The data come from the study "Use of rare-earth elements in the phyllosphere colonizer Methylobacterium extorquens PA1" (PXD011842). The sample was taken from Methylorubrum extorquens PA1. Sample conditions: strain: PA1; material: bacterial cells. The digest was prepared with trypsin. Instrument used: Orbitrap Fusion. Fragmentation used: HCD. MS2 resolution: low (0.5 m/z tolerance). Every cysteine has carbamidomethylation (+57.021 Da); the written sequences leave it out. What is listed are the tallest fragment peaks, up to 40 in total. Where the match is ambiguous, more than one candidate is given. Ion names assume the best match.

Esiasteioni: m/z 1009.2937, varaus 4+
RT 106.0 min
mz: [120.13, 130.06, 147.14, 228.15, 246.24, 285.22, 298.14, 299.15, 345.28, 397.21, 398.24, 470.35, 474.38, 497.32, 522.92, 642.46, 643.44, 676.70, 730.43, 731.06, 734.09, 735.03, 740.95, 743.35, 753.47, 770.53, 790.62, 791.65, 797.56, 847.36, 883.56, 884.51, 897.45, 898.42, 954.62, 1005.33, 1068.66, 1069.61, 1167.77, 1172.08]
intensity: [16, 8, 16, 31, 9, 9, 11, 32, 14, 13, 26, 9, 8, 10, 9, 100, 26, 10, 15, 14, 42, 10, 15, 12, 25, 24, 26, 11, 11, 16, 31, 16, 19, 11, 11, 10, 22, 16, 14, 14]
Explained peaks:
m/z 147.14: y1 +K
m/z 246.24: y2 +V
m/z 345.28: y3 +V
m/z 474.38: y4 +E
m/z 642.46: y6 +PA
m/z 770.53: y7 +Q
m/z 883.56: y8 +L
m/z 954.62: y9 +A
m/z 1068.66: y10 +N
m/z 1167.77: y11 +V
m/z 1172.08: y21++
m/z 228.15: b2 +VQ
m/z 299.15: b3 +A
m/z 398.24: b4 +V
m/z 497.32: b5 +V
m/z 676.70: b13++
m/z 734.09: b14++ +D
m/z 790.62: b15++ +I
m/z 847.36: b16++ +I
m/z 130.06: y1-NH3
m/z 753.47: y7-NH3
m/z 120.13: immonium F
m/z 643.44: y6 isotope
m/z 884.51: y8 isotope
m/z 1069.61: y10 isotope
Proposed peptide: VQAVVGELQGEKIDIIPWSEDQATFIVNALQPAEVVK
Estimated confidence: 99%
Modified residues: none
Formula: C183H293N45O57
Calculated monoisotopic mass: 4033.1412 Da
Error: +1.1 ppm
Matched intensity: 76%
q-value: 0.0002
Protein match: Transcription termination/antitermination protein NusA (nusA, A0A2N9AQV6)
Taxon: Methylorubrum extorquens
Neutral mass: 4033.146 Da